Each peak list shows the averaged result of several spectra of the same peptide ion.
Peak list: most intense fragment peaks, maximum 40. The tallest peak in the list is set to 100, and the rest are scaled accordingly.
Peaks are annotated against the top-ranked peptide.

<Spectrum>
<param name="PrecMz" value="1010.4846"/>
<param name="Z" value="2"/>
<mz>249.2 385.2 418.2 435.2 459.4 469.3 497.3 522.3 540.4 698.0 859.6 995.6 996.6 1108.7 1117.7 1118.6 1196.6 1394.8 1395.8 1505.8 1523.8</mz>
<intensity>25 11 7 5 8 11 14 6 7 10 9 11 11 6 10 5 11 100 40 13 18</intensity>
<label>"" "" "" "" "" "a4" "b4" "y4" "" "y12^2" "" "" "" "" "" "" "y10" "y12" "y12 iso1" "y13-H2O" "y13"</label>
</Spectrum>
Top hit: GYYIEPTIFVDVTEDMK
Certainty: probable, 90%
Next best: none found
Mods: none
Chemical formula: C93H138N18O30S
Calculated mass: 2018.9547 Da

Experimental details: The sample was taken from Zea mays. Precursor fragmentation: HCD. Fragments were measured at unit resolution, so match them within 0.5 m/z.